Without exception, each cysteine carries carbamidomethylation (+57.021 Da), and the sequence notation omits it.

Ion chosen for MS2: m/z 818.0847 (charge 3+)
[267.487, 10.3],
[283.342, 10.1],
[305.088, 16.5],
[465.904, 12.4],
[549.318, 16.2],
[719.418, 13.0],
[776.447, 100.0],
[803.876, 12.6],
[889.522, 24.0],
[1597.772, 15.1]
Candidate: SGSLADLTDALFNEELGAVFQVR (0.60)
Precursor neutral mass: 2451.232 Da
Matched peaks: 549.318 = y4, 719.418 = y6, 776.447 = y7, 889.522 = y8

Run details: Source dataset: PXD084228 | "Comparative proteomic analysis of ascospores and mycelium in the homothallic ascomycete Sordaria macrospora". The sample derives from Sordaria macrospora. The study compares the proteomes of wild-type Sordaria macrospora sexual spores (ascospores) and vegetative mycelium to understand spore stress resistance. Three biological replicates per stage were analysed by label-free quantitative LC-MS after gel fractionation of each sample. Experimental condition: genotype: wild type; medium: SWG medium. Enzyme: trypsin. Peptides were fragmented with HCD and the spectra were recorded on Q Exactive HF.